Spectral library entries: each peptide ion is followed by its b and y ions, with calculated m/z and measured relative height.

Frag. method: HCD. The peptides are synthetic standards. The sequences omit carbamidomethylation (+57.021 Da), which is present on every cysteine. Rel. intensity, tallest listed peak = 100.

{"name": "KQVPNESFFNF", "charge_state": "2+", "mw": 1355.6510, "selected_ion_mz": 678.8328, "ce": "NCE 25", "mz": [166.086, 280.129, 356.229, 427.198, 539.272, 574.266, 596.293, 696.367, 783.400, 930.468, 1001.436, 1077.536, 1191.579], "I": [100, 29, 52, 7, 5, 4, 16, 9, 12, 32, 27, 41, 12], "annotation": ["y1", "y2", "b3", "y3", "b9(2+)", "y4", "b10(2+)", "b6", "b7", "b8", "y8", "b9", "b10"]}

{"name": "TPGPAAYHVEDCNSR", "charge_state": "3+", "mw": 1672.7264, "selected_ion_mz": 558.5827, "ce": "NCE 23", "mz": [199.108, 256.129, 398.193, 440.185, 447.727, 508.714, 512.248, 536.225, 569.762, 590.246, 625.765, 651.252, 658.320, 661.283, 709.810, 738.320, 780.294, 786.847, 795.378, 879.362], "I": [22, 7, 15, 3, 12, 5, 5, 5, 5, 7, 10, 7, 5, 20, 32, 100, 20, 12, 5, 10], "annotation": ["b2", "b3", "b8(2+)", "y7(2+)", "b9(2+)", "y8(2+)", "b10(2+)", "y4", "b11(2+)", "y9(2+)", "y10(2+)", "y5", "b7", "y11(2+)", "y12(2+)", "y13(2+)", "y6", "y14(2+)", "b8", "y7"]}

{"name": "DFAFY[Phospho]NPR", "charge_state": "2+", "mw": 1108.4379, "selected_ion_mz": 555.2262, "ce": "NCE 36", "mz": [175.119, 263.103, 272.172, 334.140, 386.215, 388.660, 424.179, 629.244, 776.313, 847.350], "I": [10, 64, 30, 11, 15, 21, 3, 77, 92, 100], "annotation": ["y1", "b2", "y2", "b3", "y3", "y5(2+)", "y6(2+)", "y4", "y5", "y6"]}

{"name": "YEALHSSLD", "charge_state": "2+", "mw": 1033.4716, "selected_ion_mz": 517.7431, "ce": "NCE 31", "mz": [134.045, 247.129, 293.113, 307.650, 334.161, 351.166, 364.150, 371.690, 394.682, 421.193, 451.224, 477.234, 558.252, 614.293, 671.336, 701.325, 742.373, 788.357, 871.416, 901.441], "I": [51, 19, 88, 3, 6, 4, 16, 3, 20, 2, 12, 2, 40, 14, 15, 8, 100, 33, 41, 9], "annotation": ["y1", "y2", "b2", "b5(2+)", "y3", "b6(2+)", "b3", "y7(2+)", "b7(2+)", "y4", "b8(2+)", "b4", "y5", "b5", "y6", "b6", "y7", "b7", "y8", "b8"]}

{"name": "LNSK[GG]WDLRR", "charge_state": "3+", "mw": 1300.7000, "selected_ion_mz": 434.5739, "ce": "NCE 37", "mz": [175.119, 222.656, 228.134, 280.169, 315.166, 331.220, 373.209, 444.304, 494.278, 537.794, 557.304, 559.331, 594.815, 745.410], "I": [100, 84, 11, 3, 2, 4, 23, 32, 19, 88, 5, 10, 75, 7], "annotation": ["y1", "y3(2+)", "b2", "y4(2+)", "b3", "y2", "y5(2+)", "y3", "y6(2+)", "y7(2+)", "b4", "y4", "y8(2+)", "y5"]}

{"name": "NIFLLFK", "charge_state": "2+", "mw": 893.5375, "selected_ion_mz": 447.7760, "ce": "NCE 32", "mz": [147.113, 228.134, 294.181, 375.203, 407.265, 520.349, 667.418, 780.502], "I": [34, 20, 76, 6, 52, 43, 100, 4], "annotation": ["y1", "b2", "y2", "b3", "y3", "y4", "y5", "y6"]}

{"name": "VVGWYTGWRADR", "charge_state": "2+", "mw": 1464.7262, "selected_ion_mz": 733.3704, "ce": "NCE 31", "mz": [175.119, 199.144, 256.166, 290.146, 361.183, 380.696, 431.220, 442.245, 512.752, 517.284, 605.308, 605.791, 634.302, 683.836, 703.363, 706.356, 760.385, 861.433, 1024.496, 1105.558, 1176.595, 1267.597, 1291.622], "I": [100, 24, 15, 3, 10, 3, 5, 9, 6, 1, 3, 10, 41, 26, 2, 2, 4, 6, 6, 4, 1, 5, 47], "annotation": ["y1", "b2", "b3", "y2", "y3", "y6(2+)", "y7(2+)", "b4", "y8(2+)", "y4", "b5", "y9(2+)", "y10(2+)", "y11(2+)", "y5", "b6", "y6", "y7", "y8", "b9", "b10", "y10", "b11"]}

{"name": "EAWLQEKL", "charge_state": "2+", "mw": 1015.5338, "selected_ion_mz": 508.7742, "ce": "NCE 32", "mz": [132.102, 201.087, 259.153, 260.197, 315.695, 387.166, 389.239, 408.734, 517.298, 630.382, 816.461, 887.499], "I": [20, 16, 2, 58, 4, 15, 48, 8, 67, 100, 49, 8], "annotation": ["y1", "b2", "y4(2+)", "y2", "y5(2+)", "b3", "y3", "y6(2+)", "y4", "y5", "y6", "y7"]}

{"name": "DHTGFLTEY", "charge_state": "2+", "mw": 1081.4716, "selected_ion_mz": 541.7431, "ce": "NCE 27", "mz": [182.081, 253.093, 311.124, 354.141, 386.685, 411.162, 412.171, 525.255, 558.231, 671.315, 672.324, 729.345, 772.362, 901.405], "I": [100, 13, 12, 9, 6, 6, 8, 1, 38, 45, 11, 1, 26, 33], "annotation": ["y1", "b2", "y2", "b3", "b7(2+)", "b4", "y3", "y4", "b5", "b6", "y5", "y6", "b7", "b8"]}

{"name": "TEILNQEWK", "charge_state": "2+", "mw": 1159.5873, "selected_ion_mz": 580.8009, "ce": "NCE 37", "mz": [147.113, 231.098, 333.192, 344.182, 462.235, 590.293, 704.336, 817.420, 930.504], "I": [10, 100, 33, 10, 9, 7, 28, 31, 21], "annotation": ["y1", "b2", "y2", "b3", "y3", "y4", "y5", "y6", "y7"]}